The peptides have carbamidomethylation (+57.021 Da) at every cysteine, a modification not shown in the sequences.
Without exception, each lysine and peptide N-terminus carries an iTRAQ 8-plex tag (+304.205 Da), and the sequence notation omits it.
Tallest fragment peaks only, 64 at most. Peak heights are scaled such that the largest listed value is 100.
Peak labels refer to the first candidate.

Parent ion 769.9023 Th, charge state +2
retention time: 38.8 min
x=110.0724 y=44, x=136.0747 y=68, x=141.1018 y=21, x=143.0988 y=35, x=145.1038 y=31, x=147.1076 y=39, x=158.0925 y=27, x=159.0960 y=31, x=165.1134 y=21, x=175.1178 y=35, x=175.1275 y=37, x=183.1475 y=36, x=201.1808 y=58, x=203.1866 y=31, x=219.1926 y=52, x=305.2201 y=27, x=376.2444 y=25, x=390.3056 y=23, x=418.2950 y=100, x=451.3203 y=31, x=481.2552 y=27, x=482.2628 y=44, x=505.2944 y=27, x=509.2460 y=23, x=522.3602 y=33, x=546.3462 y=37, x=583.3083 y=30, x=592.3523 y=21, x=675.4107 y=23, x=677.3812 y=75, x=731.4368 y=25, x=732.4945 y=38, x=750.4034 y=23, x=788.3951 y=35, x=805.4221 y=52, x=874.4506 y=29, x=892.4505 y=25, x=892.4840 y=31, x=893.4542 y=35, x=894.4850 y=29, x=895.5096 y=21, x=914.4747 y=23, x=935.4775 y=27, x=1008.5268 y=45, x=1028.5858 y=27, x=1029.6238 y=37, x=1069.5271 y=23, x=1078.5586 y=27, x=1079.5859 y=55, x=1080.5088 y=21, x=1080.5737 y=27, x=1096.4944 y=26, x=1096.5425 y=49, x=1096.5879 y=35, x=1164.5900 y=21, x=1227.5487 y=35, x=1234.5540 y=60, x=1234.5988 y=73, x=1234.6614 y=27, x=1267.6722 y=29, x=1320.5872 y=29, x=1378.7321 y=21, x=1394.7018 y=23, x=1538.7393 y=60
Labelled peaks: 158.0925 y1-NH3; 175.1178 y1; 376.2444 b1; 505.2944 b2; 509.2460 y9-NH3^2; 675.4107 b4
Top hit: AEVAAEFLNDR (about even)
Precursor neutral mass: 1537.790 Da

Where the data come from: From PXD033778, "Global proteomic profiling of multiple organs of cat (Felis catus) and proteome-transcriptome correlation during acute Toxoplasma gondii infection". Taxonomy: Felis catus. Experimental condition: time: 7 days post-infection. The protease used was trypsin. Source instrument: TripleTOF 5600.